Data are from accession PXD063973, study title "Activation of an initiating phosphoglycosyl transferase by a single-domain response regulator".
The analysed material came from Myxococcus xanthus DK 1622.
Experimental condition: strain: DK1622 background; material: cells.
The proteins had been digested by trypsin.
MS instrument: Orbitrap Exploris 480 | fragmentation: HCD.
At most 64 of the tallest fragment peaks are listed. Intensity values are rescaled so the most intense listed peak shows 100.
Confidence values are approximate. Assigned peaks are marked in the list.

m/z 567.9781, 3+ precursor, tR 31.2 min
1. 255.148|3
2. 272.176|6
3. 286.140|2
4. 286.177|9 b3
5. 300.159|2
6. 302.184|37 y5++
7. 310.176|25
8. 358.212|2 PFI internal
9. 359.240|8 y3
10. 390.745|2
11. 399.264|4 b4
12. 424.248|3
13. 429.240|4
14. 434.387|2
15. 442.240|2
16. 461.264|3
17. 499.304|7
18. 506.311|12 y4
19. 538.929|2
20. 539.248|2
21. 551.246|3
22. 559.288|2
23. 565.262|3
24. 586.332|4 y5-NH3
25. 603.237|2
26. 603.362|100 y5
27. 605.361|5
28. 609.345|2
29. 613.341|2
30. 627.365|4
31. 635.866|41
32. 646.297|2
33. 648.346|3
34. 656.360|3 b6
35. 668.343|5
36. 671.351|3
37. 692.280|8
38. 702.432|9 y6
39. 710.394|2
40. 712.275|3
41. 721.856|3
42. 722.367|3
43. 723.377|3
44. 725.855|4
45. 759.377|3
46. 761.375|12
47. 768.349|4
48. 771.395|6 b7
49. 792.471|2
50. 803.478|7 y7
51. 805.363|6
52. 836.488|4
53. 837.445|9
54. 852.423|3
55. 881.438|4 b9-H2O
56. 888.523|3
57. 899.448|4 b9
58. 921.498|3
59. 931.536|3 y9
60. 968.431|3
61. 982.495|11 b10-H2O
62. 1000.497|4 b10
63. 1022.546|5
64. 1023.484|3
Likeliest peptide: TLALQEDGATVPFIAR [confident]
Elemental formula: C76H124N20O24
Share of listed intensity explained: 49%
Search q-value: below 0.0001
Protein match: S1 RNA binding domain protein (MXAN_1391, Q1DCH5)
Protein positions: 22-37
Neutral mass: 1700.912 Da
Residues the ladder does not order: T1-A3, Q5-E6, G8-A9, I14-R16